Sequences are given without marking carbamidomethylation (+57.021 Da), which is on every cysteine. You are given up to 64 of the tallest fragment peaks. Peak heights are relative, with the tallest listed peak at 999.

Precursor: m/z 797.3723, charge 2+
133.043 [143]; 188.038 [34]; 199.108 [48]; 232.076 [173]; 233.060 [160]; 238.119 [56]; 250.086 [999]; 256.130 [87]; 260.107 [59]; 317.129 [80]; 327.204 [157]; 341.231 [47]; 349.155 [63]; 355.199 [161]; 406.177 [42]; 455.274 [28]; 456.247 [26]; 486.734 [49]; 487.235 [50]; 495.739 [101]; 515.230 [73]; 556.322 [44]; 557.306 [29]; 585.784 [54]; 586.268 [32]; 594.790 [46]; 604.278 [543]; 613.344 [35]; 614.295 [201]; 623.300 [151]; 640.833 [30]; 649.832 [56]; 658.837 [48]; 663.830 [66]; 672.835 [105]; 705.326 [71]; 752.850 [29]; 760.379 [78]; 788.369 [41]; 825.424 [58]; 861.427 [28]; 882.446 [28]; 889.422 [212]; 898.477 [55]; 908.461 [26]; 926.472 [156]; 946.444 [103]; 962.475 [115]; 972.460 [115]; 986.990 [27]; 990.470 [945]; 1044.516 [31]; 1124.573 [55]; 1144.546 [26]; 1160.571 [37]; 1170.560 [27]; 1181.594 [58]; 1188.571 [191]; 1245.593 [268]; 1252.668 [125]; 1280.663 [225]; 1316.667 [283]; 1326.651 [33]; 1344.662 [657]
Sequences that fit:
* ALRNTGM[Oxidation]ETPTGVCA 0.99
Mods: oxidation on M7
Monoisotopic mass: 1592.7287 Da
Bond coverage: 11 of 14
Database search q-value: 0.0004
Fragment ions: y2 250.086, y3 349.155, y4 406.177, y6 604.278, y7 705.326, b3 341.231, b4 455.274, b5 556.322, b6 613.344, b7 760.379, b8 889.422, b9 990.470, b9²⁺ 495.739, b11 1188.571, b11²⁺ 594.790, b12 1245.593, b12²⁺ 623.300, b13 1344.662, b13²⁺ 672.835, b14²⁺ 752.850, y2-H2O 232.076, y6-H2O 586.268, b8-CH4SO 825.424, b9-CH4SO 926.472, b9-H2O 972.460, b9-H2O²⁺ 486.734, b11-CH4SO 1124.573, b11-H2O 1170.560, b11-H2O²⁺ 585.784, b12-CH4SO 1181.594, b12-H2O²⁺ 614.295, b13-CH4SO 1280.663, b13-H2O 1326.651, b13-H2O²⁺ 663.830, a8 861.427, a9 962.475, a11 1160.571, a13 1316.667, parent-H2O²⁺ 788.369, internal-TP 199.108, internal-PTG-H2O 238.119, internal-PTG 256.130, internal-VC 260.107, internal-GVC 317.129, internal-PTGV 355.199, internal-PTGVC 515.230, immonium C(cam) 133.043, b9-H2O²⁺ M+1 487.235

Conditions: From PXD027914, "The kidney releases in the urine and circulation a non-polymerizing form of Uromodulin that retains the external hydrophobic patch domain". The sample analysed here came from Homo sapiens. Conditions of this sample: method: Orbitrap Fusion Lumos, chymotrypsin digest, EThcD. The protease here was chymotrypsin. Ion dissociation was performed by HCD.